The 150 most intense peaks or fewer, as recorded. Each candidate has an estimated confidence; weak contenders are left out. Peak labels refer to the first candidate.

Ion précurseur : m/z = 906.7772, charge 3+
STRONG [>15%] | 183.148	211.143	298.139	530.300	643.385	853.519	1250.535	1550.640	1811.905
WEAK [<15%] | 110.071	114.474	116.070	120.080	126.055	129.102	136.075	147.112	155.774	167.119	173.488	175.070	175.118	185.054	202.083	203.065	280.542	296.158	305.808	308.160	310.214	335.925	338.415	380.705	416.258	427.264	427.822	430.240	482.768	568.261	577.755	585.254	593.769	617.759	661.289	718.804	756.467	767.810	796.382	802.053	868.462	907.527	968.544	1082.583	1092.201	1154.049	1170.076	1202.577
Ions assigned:
175.118 y1 +R
416.258 y3 +QI
530.300 y4 +N
643.385 y5 +L
756.467 y6 +I
853.519 y7 +P
427.264 y7++
968.544 y8 +D
1082.583 y9 +N
203.065 b2 +DS
185.054 b2-H2O
298.139 b3-H2O
175.070 a2
183.148 internal LP-CO
211.143 internal LP
110.071 imm. H
Proposed peptide: DSLPPIVTHNM(ox)NDDANDPILNQIR, probability 0.90
Modifications: oxidation on M11
Chemical formula: C114H184N34O41S
Intensity explained: 52%
Backbone bonds with an ion: 9 of 23
From protein: Glycogen [starch] synthase (DASC09_047170, A0AAV5QR77)
Measured neutral mass: 2717.310 Da

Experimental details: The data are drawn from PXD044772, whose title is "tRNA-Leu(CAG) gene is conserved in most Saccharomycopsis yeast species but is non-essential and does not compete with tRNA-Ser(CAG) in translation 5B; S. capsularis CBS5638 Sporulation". The sample derives from Saccharomycopsis capsularis. The study asks whether the conserved tRNA-Leu(CAG) gene in Saccharomycopsis yeasts causes CUG codons to be read as leucine as well as serine, especially during meiosis and sporulation. This dataset holds label-free proteomics of sporulating Saccharomycopsis capsularis CBS5638 cultures, processed either as column-fractionated peptides or as whole cell lysates. The aim is to detect which amino acid is found at CUG codon sites. Sample details: strain: CBS5638; material: cells; treatment: sporulation; time: 24 days; medium: YM agar. The proteins had been digested by trypsin. Recorded on Q Exactive. Processing: isotope clusters collapsed and converted to charge 1; other peaks left as measured.